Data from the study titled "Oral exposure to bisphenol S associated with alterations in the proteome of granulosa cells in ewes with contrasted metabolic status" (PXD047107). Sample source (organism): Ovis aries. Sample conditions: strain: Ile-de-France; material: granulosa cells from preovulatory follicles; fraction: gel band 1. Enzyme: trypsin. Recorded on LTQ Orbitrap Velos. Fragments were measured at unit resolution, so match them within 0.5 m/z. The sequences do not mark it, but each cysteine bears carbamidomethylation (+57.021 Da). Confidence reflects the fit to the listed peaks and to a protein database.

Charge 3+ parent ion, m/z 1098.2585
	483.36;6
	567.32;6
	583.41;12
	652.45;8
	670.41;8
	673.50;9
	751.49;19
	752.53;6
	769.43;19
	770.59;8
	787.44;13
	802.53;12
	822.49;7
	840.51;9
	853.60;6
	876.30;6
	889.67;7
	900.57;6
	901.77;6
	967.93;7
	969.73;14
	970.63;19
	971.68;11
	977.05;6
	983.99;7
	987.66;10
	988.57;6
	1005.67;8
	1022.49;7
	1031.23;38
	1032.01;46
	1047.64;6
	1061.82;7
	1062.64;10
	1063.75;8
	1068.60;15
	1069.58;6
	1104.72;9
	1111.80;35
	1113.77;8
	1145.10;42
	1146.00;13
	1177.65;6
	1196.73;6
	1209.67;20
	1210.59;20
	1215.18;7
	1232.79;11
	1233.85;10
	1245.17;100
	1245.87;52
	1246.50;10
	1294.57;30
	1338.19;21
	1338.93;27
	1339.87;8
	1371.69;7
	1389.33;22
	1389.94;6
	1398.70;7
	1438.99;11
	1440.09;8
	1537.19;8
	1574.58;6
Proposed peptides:
- ETWTTSVAEVQPSVLQVVNLPLVER[Methyl]PVCK | 60%
- ETWTTSVAEVQPSVLQVVNLPLVE[Methyl]RPVCK | 20%
- other | 20%
Localization is not certain.
Peak labels for the first candidate: 673.50 is y_5 | 769.43 is y_13++ | 787.44 is b_7-H2O | 802.53 is y_6 | 889.67 is y_15++ | 901.77 is y_7 | 987.66 is b_9-H2O | 988.57 is b_9-H2O isotope | 1005.67 is b_9 | 1031.23 is y_18++ | 1104.72 is b_10 | 1111.80 is y_9 | 1145.10 is y_20++ | 1196.73 is b_22++ | 1209.67 is y_21++ | 1232.79 is b_11 | 1233.85 is b_11 isotope | 1245.17 is y_22++ | 1245.87 is b_23++ | 1294.57 is y_23++ | 1338.19 is y_24++ | 1338.93 is y_11 | 1339.87 is y_11 isotope | 1398.70 is b_13-H2O | 1438.99 is y_26++ | 1537.19 is y_13